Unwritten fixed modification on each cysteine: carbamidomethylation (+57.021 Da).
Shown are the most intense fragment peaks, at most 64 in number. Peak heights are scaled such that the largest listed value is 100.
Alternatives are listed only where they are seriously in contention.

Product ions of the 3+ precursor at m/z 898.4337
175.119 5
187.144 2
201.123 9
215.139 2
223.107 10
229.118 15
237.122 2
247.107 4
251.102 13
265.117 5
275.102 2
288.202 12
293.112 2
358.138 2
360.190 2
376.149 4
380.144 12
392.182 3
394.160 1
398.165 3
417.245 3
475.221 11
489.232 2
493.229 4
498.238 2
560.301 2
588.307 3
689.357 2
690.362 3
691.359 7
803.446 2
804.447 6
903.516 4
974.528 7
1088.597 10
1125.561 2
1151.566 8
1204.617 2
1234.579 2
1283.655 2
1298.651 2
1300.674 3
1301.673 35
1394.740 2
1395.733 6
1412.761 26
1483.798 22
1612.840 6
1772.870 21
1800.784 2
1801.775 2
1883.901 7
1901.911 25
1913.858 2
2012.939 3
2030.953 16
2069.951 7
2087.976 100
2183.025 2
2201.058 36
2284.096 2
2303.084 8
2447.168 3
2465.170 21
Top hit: VEYTLGEECEAPGQRPLAFEELR - 0.99
Precursor error: -0.4 ppm; Bonds covered: 14 of 22; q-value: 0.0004; Measured neutral mass: 2692.279 Da
Assigned peaks: [(175.119, "y1"), (187.144, "internal TL-CO"), (201.123, "a2"), (215.139, "internal TL"), (229.118, "b2"), (237.122, "internal YT-CO"), (247.107, "internal YT-H2O"), (265.117, "internal YT"), (275.102, "internal EY-H2O"), (288.202, "y2"), (293.112, "internal EY"), (376.149, "internal EYT-H2O"), (392.182, "b3"), (394.160, "internal EYT"), (417.245, "y3"), (475.221, "b4-H2O"), (493.229, "b4"), (588.307, "b5-H2O"), (974.528, "y8"), (1151.566, "y20++"), (1394.740, "y12-H2O"), (1395.733, "y12-NH3"), (1412.761, "y12"), (1483.798, "y13"), (1612.840, "y14"), (1772.870, "y15"), (1883.901, "y16-H2O"), (1901.911, "y16"), (2012.939, "y17-H2O"), (2030.953, "y17"), (2069.951, "y18-H2O"), (2087.976, "y18"), (2201.058, "y19"), (2284.096, "y20-H2O"), (2447.168, "y21-H2O"), (2465.170, "y21")]

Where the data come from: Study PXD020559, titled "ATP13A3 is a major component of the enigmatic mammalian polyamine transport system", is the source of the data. Sample species: Cricetulus griseus. Sample details: strain: CHO cells; material: cells; extract: membrane fraction. The proteins were cleaved with trypsin. MS used: Q Exactive HF. Peaks come from MaxQuant's processed lists, in which most multiply charged fragments are given as 1+.